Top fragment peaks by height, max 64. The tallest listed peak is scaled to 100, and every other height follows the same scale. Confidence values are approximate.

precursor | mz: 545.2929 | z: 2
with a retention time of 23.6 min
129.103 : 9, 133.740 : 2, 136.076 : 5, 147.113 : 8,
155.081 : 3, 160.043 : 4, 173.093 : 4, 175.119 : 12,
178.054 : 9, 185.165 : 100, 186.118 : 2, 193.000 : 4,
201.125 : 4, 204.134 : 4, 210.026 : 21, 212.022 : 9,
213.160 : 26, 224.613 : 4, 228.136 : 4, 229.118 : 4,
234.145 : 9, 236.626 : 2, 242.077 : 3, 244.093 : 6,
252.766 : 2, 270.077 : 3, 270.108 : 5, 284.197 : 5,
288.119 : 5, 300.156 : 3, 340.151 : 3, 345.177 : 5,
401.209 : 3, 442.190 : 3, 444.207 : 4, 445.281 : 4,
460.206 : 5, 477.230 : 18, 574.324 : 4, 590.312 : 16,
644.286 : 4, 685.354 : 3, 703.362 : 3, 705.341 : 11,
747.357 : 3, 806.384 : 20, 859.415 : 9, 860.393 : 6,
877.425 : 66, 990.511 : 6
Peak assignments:
147.113  y1 +K
234.145  y2 +S
477.230  y4 +NE
590.312  y5 +I
705.341  y6 +D
806.384  y7 +T
877.425  y8 +A
990.511  y9 +I
213.160  b2 +VI
284.197  b3 +A
129.103  y1-H2O
345.177  y3-H2O
460.206  y4-NH3
859.415  y8-H2O
860.393  y8-NH3
185.165  a2
155.081  int AT-H2O
173.093  int AT
201.125  int DI-CO
228.136  int IN
229.118  int DI
244.093  int NE
270.108  int ATD-H2O
288.119  int ATD
444.207  int TDIN
Putative peptide: VIATDINESK (prob. 99%)
Modifications: none
Calculated mass: 1088.5714 Da
Mass error: -0.1 ppm
Matched intensity: 75%
Bond coverage: 8 of 9
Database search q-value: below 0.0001
Taxon: Homo sapiens
Order not fixed by the main ion series: N7-E8

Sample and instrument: The material is from Homo sapiens. Sample conditions: material: subcutaneous abdominal adipose tissue; clinical group: morbid obesity; time: baseline (at surgery). Proteins were proteolysed with trypsin. MS/MS on Q Exactive HF, fragmentation by HCD.